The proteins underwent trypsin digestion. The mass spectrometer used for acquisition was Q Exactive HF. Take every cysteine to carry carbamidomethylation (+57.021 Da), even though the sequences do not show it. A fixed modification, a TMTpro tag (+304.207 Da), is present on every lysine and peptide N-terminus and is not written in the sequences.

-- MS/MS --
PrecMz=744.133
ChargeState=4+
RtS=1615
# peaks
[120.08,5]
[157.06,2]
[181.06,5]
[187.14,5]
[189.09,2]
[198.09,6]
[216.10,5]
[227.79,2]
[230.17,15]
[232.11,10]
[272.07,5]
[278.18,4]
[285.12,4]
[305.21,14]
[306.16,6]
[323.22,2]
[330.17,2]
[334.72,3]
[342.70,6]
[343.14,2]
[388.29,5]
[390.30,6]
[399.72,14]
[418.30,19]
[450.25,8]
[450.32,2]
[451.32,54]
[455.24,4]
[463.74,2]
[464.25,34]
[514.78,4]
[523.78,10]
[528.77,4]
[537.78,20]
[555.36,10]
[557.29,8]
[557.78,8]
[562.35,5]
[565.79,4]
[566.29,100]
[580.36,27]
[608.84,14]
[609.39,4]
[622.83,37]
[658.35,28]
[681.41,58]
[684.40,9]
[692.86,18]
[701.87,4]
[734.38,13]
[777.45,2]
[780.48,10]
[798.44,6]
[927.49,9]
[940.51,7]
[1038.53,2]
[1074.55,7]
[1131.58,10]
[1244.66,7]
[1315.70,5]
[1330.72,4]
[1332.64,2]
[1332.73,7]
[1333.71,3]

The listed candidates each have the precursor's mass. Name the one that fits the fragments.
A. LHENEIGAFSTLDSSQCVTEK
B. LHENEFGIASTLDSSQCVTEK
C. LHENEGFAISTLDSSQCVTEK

Choice B (LHENEFGIASTLDSSQCVTEK). Series b and y, matched ions: 17 for A, 23 for B and 19 for C.

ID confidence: high, 99%
Assigned peaks:
mz,ion
120.08,Imm-F
189.09,int(ST)
198.09,int(SQ-H2O)
216.10,int(SQ)
278.18,b2++
305.21,whole tag
330.17,int(TLD)
342.70,b3++
390.30,a1
399.72,b4++
418.30,b1
451.32,y1
455.24,b5-H2O++
464.25,b5++
528.77,b6-H2O++
537.78,b6++
555.36,b2
557.29,b7-H2O++
557.78,b7-NH3++
562.35,y2-H2O
566.29,b7++
580.36,y2
622.83,b8++
658.35,b9++
681.41,y3
684.40,b3
692.86,b10-H2O++
701.87,b10++
780.48,y4
798.44,b4
927.49,b5
940.51,y5
1074.55,b6
1131.58,b7
1244.66,b8
1315.70,b9